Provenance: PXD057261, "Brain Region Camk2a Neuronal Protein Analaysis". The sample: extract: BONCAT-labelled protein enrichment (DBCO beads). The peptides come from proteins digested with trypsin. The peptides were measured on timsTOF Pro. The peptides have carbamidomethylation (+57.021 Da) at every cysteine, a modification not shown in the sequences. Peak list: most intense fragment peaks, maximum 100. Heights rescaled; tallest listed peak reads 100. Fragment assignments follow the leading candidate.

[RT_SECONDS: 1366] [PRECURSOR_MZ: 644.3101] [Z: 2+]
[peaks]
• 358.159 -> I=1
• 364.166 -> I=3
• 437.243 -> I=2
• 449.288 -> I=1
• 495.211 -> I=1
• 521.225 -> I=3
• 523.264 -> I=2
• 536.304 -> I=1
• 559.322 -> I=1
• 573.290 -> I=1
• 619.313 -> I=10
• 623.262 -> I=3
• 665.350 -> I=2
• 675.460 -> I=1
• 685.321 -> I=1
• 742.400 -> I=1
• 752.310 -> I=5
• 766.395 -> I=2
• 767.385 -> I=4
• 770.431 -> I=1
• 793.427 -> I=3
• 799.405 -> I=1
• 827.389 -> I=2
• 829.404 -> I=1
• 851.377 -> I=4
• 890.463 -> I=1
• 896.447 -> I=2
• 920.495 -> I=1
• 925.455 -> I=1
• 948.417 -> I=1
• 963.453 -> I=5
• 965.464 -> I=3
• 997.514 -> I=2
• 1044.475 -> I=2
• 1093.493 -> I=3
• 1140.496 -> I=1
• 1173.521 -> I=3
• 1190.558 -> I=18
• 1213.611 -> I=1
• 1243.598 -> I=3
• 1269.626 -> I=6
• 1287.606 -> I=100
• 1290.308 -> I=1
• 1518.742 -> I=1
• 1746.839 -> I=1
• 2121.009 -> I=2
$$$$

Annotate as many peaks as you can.
364.166: y(3), 437.243: b(4), 495.211: y(4), 536.304: b(5), 623.262: y(5), 665.350: b(6), 752.310: y(6), 851.377: y(7), 963.453: b(9)-H2O, 1093.493: y(9), 1173.521: y(10)-NH3, 1190.558: y(10), 1287.606: precursor

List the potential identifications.
PPEIVEQMGCK
Assignment confidence: high

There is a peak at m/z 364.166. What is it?
m/z 364.166 = y(3); the last 3 residues (GCK), charge 1+.